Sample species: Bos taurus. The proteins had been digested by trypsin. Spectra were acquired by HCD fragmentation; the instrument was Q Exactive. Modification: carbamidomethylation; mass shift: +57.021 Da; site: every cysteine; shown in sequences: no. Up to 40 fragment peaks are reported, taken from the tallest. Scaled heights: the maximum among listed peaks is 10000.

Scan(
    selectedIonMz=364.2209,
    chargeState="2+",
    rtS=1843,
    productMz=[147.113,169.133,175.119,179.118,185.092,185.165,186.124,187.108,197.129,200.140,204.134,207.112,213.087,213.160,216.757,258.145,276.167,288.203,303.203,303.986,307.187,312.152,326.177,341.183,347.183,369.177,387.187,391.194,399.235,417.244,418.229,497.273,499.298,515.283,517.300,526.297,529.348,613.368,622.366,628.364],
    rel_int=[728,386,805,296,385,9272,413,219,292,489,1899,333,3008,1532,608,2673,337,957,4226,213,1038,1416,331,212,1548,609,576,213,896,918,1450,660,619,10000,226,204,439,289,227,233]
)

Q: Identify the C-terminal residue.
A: K = lysine.

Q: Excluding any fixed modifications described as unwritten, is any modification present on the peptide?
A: Nope.

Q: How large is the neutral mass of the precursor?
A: The value is 726.427 Da, the product of (m/z − 1.00728) and 2.

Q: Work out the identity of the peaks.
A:
147.11	y1 +K
204.13	y2 +G
303.20	y3 +V
418.23	y4 +D
515.28	y5 +P
258.15	y5(2+)
628.36	y6 +I
213.16	b2 +VI
186.12	y2-H2O
187.11	y2-NH3
497.27	y5-H2O
185.17	a2
185.09	int. PD-CO
213.09	int. PD
369.18	int. PDVG

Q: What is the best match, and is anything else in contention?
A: VIPDVGK
Confidence in the match: 99%
Other candidates: n/a

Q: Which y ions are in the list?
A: y1, y2, y3, y4, y5 and y6.

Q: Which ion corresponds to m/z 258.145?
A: m/z 258.145 corresponds to y5(2+), i.e. the last 5 residues (PDVGK), charge 2+.

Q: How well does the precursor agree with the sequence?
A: m/z calculated: 364.2211. Resulting error: -0.5 ppm.

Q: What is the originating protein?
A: Steroidogenic acute regulatory protein, mitochondrial (STAR, Q28918), residues 112 to 118; number of other genes with the same peptide: 1.